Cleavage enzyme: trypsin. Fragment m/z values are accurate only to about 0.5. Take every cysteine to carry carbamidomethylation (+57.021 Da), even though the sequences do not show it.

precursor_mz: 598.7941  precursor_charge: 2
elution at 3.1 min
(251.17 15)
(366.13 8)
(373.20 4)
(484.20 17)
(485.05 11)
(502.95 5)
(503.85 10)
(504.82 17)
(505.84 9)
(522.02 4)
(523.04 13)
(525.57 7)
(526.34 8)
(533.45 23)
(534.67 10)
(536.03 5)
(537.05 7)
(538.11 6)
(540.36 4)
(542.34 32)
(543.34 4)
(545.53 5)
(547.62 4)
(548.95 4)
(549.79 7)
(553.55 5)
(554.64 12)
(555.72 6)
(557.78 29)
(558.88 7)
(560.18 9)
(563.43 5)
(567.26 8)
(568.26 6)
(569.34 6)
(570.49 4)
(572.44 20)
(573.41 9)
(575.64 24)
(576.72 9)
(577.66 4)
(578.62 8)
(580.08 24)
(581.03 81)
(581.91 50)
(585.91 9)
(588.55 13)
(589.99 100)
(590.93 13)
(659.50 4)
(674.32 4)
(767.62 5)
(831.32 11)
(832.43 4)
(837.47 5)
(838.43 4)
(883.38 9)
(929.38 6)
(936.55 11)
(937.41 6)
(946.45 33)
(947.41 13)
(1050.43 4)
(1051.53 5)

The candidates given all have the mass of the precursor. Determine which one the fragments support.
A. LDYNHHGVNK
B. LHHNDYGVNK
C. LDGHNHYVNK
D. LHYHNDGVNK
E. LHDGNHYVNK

E
b and y ions matched: 8 for A, 8 for B, 9 for C, 7 for D and 12 for E.

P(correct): 99%
Labelled peaks: precursor-H2O++ at 589.99, y8 at 946.45, y9++ at 542.34, y9-H2O++ at 533.45, b2 at 251.17, y4 at 523.04, y8 M+1 at 947.41, b8 at 936.55, y7 at 831.32, b3 at 366.13, b5 at 537.05, y8-NH3 at 929.38, b8 M+1 at 937.41, b7 at 837.47, b9 at 1050.43, b6 at 674.32, y7 M+1 at 832.43